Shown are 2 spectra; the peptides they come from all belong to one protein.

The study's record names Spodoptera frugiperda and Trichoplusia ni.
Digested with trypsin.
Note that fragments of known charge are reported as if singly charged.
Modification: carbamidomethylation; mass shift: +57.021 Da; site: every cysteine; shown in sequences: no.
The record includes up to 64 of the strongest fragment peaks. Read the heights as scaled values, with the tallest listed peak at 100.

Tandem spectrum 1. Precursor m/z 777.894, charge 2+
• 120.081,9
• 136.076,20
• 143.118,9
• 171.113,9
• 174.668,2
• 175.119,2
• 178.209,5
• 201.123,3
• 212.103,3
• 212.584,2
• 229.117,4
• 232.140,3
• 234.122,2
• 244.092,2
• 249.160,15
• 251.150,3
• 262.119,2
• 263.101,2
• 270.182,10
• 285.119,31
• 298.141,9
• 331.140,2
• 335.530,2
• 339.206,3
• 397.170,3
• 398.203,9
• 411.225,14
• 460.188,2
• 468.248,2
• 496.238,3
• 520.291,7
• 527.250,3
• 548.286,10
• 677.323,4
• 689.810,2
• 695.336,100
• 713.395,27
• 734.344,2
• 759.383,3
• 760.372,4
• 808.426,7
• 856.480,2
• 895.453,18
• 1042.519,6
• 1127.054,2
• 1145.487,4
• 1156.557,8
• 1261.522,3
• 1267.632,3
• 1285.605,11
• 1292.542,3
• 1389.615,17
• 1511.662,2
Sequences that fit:
- GLVENFSIPAELHE 99%
Explained peaks: 120.08 = immonium F, 143.12 = a2, 171.11 = b2, 201.12 = int. SI, 229.12 = int. VE, 234.12 = int. NF-CO, 244.09 = int. EN, 251.15 = int. LH, 262.12 = int. NF, 270.18 = b3, 285.12 = y2, 298.14 = int. PAE, 398.20 = y3, 411.23 = int. IPAE, 496.24 = b5-NH3, 527.25 = y4, 548.29 = int. PAELH, 677.32 = y6-H2O, 695.34 = y6, 808.43 = y7, 895.45 = y8, 1042.52 = y9, 1156.56 = y10, 1285.61 = y11

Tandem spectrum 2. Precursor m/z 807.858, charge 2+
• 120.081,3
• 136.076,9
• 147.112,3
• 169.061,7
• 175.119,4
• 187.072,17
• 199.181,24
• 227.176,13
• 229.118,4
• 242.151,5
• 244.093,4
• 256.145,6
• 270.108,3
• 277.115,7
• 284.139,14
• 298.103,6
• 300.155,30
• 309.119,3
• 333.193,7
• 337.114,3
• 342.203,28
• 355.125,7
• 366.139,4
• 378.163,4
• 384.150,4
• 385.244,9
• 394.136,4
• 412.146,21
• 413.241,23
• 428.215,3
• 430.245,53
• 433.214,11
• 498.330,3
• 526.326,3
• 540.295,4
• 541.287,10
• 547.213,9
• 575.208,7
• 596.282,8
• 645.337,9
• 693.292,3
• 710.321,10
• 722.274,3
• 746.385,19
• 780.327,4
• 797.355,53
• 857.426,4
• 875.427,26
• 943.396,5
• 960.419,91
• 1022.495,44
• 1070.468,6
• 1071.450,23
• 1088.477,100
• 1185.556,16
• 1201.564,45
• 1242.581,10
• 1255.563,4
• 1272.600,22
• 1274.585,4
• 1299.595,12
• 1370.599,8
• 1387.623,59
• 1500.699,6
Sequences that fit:
- EGEGGYFETSQPWK 99%
Explained peaks: 120.08 = immonium F, 136.08 = immonium Y, 147.11 = y1, 169.06 = b2-H2O, 187.07 = b2, 244.09 = int. GEG, 298.10 = b3-H2O, 333.19 = y2, 355.13 = b4-H2O, 378.16 = int. FET, 412.15 = b5-H2O, 430.25 = y3, 540.30 = y4-H2O, 575.21 = b6-H2O, 645.34 = y5, 722.27 = b7-H2O, 746.39 = y6, 875.43 = y7, 1022.50 = y8, 1185.56 = y9, 1242.58 = y10, 1299.60 = y11

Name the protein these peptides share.
Uncharacterized protein LOC113495595 isoform X1 (LOC113495595, A0A7E5VPD6, Trichoplusia ni).

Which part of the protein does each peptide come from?
GLVENFSIPAELHE (37-50), EGEGGYFETSQPWK (174-187).

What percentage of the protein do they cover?
Covered: 28 of 265 residues = 11%.